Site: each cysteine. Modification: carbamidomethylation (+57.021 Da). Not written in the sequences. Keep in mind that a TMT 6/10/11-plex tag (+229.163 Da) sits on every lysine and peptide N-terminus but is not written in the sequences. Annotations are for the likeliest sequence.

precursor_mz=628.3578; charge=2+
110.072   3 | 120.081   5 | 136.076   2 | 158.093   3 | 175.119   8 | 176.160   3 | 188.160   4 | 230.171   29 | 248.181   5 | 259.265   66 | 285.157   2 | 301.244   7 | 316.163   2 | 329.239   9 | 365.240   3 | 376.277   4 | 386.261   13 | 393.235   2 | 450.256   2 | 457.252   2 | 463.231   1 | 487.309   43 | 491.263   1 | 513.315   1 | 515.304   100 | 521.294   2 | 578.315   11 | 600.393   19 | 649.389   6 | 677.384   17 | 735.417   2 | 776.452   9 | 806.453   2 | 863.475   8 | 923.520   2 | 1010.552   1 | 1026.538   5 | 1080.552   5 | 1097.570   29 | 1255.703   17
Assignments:
175.119 → y1
735.417 → y7
806.453 → y8
863.475 → y9
393.235 → b1
450.256 → b2
521.294 → b3
578.315 → b4
677.384 → b5
776.452 → b6
923.520 → b7
1010.552 → b8
158.093 → y1-NH3
316.163 → y3-NH3
463.231 → y4-NH3
365.240 → a1
649.389 → a5
1255.703 → precursor
120.081 → imm(F)
136.076 → imm(Y)
230.171 → intact tag
ID: YGAGVVFSAR [0.90]
Modified residues: only the fixed ones | Formula: C55[13C]4H91N14[15N]O15 | Matched intensity: 29% | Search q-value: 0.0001 | From protein: Undecaprenyl phosphate transporter A (uptA, O31823) | Protein positions: 103-112 | Taxon: Bacillus subtilis | Neutral mass: 1254.701 Da | Residues the ladder does not order: none

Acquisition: Taxon: Bacillus subtilis PY79. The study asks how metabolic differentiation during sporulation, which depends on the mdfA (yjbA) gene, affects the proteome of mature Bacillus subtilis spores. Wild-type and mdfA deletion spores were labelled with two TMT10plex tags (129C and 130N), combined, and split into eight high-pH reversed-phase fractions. Conditions of this sample: strain: PY79; material: mature spores; extract: high pH reversed-phase peptide fraction; fraction: 5. Protease for the digest: trypsin. The instrument in this experiment was Orbitrap Fusion.